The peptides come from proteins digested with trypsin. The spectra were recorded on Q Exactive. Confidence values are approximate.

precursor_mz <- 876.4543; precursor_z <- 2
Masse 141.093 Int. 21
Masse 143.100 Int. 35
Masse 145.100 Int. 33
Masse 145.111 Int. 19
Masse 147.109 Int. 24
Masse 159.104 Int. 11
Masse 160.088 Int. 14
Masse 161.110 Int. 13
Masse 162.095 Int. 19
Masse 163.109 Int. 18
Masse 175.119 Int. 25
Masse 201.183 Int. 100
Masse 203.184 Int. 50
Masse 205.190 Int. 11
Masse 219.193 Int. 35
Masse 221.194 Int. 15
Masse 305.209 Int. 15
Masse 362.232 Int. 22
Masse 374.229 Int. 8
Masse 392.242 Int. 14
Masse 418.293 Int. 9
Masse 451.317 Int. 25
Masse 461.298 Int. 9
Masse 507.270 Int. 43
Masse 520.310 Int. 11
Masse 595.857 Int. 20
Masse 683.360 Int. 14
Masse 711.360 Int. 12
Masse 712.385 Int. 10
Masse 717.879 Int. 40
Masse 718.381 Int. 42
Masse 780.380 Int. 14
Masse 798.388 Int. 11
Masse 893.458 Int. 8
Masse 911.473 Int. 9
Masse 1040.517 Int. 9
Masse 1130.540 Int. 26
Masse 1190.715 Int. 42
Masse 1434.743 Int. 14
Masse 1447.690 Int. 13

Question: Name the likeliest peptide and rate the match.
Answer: (itraq8)-SDGFSIETC(cam)K(itraq8) (confidence 99%)

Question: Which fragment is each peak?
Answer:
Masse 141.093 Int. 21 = ?
Masse 143.100 Int. 35 = ?
Masse 145.100 Int. 33 = ?
Masse 145.111 Int. 19 = ?
Masse 147.109 Int. 24 = ?
Masse 159.104 Int. 11 = ?
Masse 160.088 Int. 14 = ?
Masse 161.110 Int. 13 = ?
Masse 162.095 Int. 19 = ?
Masse 163.109 Int. 18 = ?
Masse 175.119 Int. 25 = ?
Masse 201.183 Int. 100 = ?
Masse 203.184 Int. 50 = ?
Masse 205.190 Int. 11 = ?
Masse 219.193 Int. 35 = ?
Masse 221.194 Int. 15 = ?
Masse 305.209 Int. 15 = whole tag
Masse 362.232 Int. 22 = ?
Masse 374.229 Int. 8 = ?
Masse 392.242 Int. 14 = b1
Masse 418.293 Int. 9 = ?
Masse 451.317 Int. 25 = y1
Masse 461.298 Int. 9 = ?
Masse 507.270 Int. 43 = b2
Masse 520.310 Int. 11 = ?
Masse 595.857 Int. 20 = ?
Masse 683.360 Int. 14 = a4
Masse 711.360 Int. 12 = b4
Masse 712.385 Int. 10 = y3
Masse 717.879 Int. 40 = ?
Masse 718.381 Int. 42 = ?
Masse 780.380 Int. 14 = b5-18
Masse 798.388 Int. 11 = b5
Masse 893.458 Int. 8 = b6-18
Masse 911.473 Int. 9 = b6
Masse 1040.517 Int. 9 = b7
Masse 1130.540 Int. 26 = ?
Masse 1190.715 Int. 42 = ?
Masse 1434.743 Int. 14 = ?
Masse 1447.690 Int. 13 = ?

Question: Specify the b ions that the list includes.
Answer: b1, b2, b4, b5, b6 and b7.